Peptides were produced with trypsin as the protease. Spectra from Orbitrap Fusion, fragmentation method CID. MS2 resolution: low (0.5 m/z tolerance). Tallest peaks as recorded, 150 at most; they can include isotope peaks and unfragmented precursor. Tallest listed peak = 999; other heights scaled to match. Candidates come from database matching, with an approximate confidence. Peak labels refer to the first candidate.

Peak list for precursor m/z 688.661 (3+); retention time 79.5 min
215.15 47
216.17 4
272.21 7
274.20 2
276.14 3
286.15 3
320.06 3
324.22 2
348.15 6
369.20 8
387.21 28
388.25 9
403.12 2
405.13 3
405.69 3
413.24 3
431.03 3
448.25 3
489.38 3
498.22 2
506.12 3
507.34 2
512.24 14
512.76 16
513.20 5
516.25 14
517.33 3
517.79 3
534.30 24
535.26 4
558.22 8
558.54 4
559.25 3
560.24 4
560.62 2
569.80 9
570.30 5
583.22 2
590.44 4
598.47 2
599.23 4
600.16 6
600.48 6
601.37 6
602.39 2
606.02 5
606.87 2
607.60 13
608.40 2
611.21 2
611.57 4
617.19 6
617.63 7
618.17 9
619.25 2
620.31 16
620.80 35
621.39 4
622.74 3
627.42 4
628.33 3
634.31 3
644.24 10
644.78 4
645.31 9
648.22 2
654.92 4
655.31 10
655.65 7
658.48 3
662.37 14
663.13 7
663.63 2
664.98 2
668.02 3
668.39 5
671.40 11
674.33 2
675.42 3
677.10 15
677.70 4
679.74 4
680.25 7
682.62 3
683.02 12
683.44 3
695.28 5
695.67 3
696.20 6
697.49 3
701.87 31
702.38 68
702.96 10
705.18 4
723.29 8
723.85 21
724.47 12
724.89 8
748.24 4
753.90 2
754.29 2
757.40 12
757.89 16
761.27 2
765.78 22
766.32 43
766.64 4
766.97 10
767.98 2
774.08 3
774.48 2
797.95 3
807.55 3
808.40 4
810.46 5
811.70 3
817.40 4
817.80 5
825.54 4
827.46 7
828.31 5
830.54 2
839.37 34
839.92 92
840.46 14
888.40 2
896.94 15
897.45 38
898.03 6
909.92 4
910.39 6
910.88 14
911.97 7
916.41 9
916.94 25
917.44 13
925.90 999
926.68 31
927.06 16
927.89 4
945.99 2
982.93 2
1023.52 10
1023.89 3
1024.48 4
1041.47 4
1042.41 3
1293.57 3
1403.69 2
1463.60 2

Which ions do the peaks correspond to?
y12++ (620.80); y13++ +Y (701.87); y14++ +Q (766.32); y17++ +GDF (925.90); b2 +TL (215.15); b4 +GD (387.21); b5 +F (534.30); b5 iso1 (535.26)

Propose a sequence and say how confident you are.
TLGDFQYTDGGVDHGINVR
Est. probability: 0.99

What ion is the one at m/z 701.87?
Ion: y13++. m/z: 701.87. Corresponds to the last 13 residues (YTDGGVDHGINVR), charge 2+.